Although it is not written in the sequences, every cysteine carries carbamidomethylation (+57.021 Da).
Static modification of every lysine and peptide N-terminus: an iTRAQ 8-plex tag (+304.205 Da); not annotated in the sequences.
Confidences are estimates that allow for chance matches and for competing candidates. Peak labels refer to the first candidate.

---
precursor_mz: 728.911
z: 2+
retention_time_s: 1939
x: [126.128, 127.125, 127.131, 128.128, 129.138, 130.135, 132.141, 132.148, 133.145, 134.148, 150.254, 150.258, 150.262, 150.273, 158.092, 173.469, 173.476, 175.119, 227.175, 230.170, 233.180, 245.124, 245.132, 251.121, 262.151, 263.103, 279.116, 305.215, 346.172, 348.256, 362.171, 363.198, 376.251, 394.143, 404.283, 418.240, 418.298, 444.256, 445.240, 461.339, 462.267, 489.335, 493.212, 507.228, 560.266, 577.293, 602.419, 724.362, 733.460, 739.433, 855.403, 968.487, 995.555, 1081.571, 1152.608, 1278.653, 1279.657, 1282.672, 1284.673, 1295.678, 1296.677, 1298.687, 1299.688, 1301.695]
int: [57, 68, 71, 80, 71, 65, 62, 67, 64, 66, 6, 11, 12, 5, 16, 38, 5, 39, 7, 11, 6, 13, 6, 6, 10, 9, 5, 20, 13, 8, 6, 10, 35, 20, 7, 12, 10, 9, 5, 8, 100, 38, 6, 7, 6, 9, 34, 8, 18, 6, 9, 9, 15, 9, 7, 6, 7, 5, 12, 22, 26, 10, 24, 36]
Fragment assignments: 175.119 -> y1+ | 262.151 -> y2+ | 363.198 -> y3+ | 462.267 -> y4+ | 577.293 -> y5+ | 724.362 -> y6+ | 855.403 -> y7+ | 968.487 -> y8+ | 1081.571 -> y9+ | 376.251 -> b1+ | 489.335 -> b2+ | 602.419 -> b3+ | 733.460 -> b4+ | 995.555 -> b6+ | 158.092 -> y1-NH3+ | 245.124 -> y2-NH3+ | 346.172 -> y3-NH3+ | 444.256 -> y4-H2O+ | 445.240 -> y4-NH3+ | 560.266 -> y5-NH3+ | 348.256 -> a1+ | 461.339 -> a2+ | 362.171 -> internal-FDV | 394.143 -> internal-MFD | 493.212 -> internal-MFDV | 507.228 -> internal-IMFD | 305.215 -> intact tag
Leading candidate: AIIMFDVTSR - almost certain, 99%
PTMs: only the fixed ones
Elemental formula: C58[13C]7H109N16[15N]O18S
Calculated monoisotopic mass: 1455.8062 Da
Share of listed intensity explained: 33%
Bonds covered: 9 of 9
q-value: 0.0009
Termini: one end was not made by the enzyme
Residues the ladder does not order: none

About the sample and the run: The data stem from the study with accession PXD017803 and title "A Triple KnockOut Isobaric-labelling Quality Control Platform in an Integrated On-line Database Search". The sample is from Saccharomyces cerevisiae. The protease here was trypsin. Tandem mass spectra were obtained by HCD.